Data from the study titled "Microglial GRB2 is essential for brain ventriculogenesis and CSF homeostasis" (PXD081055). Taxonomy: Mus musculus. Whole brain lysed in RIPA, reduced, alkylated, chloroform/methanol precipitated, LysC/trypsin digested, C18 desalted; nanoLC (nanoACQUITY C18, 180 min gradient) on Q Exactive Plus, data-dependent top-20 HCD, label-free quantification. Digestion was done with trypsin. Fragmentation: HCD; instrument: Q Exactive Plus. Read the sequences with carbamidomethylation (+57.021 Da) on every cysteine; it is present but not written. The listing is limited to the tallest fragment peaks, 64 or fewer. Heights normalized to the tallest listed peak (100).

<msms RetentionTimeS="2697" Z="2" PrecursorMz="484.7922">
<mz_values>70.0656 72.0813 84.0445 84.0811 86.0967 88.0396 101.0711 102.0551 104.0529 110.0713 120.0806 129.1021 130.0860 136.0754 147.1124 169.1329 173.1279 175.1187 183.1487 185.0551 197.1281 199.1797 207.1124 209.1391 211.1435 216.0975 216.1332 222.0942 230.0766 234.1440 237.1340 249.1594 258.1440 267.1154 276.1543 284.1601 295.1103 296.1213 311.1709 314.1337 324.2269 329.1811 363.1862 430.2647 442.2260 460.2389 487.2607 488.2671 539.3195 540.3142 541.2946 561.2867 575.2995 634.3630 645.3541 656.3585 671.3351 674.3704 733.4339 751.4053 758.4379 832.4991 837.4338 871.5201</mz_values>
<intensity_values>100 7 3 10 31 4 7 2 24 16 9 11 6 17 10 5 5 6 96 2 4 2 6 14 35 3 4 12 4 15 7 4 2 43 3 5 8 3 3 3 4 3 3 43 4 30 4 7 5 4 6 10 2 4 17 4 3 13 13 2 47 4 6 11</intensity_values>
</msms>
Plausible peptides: {"PILSQPVSK": "99%"}
Mods: none
Formula: C44H77N11O13
Theoretical neutral mass: 967.5702 Da
Error: -0.4 ppm
Bond coverage: 6 of 8
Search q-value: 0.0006
Protein match: Caskin-1 (Caskin1, Q6P9K8)
Position in protein: 1232-1240
Species: Mus musculus
Neutral mass: 967.570 Da
Order not shown by the fragments: S4-Q5, P6-V7
Assignments: 147.11 y1; 234.14 y2; 430.26 y4; 645.35 y6; 758.44 y7; 871.52 y8; 211.14 b2; 324.23 b3; 539.32 b5; 129.10 y1-H2O; 130.09 y1-NH3; 216.13 y2-H2O; 540.31 y5-H2O; 541.29 y5-NH3; 183.15 a2; 169.13 int. PV-CO; 197.13 int. PV; 216.10 int. SQ; 284.16 int. PVS; 311.17 int. LSQ-H2O; 329.18 int. LSQ; 70.07 Imm-P; 72.08 Imm-V; 84.04 Imm-Q-NH3; 84.08 Imm-K-NH3; 86.10 Imm-L/I; 101.07 Imm-Q